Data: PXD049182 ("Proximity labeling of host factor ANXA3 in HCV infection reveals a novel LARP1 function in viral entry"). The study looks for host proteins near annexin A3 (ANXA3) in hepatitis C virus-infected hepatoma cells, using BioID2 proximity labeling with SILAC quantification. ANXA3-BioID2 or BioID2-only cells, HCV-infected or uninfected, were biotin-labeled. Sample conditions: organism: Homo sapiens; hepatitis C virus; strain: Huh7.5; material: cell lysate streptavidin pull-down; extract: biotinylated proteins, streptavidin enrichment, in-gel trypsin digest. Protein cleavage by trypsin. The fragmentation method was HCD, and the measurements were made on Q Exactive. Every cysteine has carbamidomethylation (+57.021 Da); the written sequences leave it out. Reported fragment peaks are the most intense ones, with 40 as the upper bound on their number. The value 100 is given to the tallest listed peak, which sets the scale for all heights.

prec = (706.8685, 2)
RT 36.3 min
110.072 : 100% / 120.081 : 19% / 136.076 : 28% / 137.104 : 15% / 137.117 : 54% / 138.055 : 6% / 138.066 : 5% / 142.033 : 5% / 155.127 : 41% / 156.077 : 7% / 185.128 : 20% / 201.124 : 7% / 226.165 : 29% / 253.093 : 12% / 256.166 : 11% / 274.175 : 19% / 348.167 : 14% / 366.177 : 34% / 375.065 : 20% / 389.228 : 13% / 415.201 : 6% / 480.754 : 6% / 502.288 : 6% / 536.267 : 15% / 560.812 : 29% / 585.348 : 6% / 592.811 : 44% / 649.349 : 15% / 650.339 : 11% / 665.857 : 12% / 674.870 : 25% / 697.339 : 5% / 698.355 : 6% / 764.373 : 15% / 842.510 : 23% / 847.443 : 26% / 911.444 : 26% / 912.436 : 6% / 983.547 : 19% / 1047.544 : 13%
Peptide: LDHK(+8)FDLM(ox)YAK(+8) (99%)
Modifications: a heavy SILAC label on K4, oxidation on M8 and a heavy SILAC label on K11 | Molecular formula: C52[13C]12H97N11[15N]4O18S | Calculated mass: 1411.7141 Da | Share of listed intensity explained: 77% | Cleavages seen: 9 of 10 | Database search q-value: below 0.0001 | Observed mass: 1411.722 Da | Order not shown by the fragments: L1-D2
Fragment assignments:
155.127: y1
226.165: y2
389.228: y3
536.267: y4
911.444: y7
1047.544: y8
592.811: y9^2
366.177: b3
502.288: b4
649.349: b5
764.373: b6
137.117: y1-18
585.348: y5-64
847.443: y7-64
560.812: y9-64^2
348.167: b3-18
201.124: a2
674.870: prec-64^2
698.355: prec-17^2
253.093: int. DH
274.175: int. HK(+8)
110.072: imm H
120.081: imm F
136.076: imm Y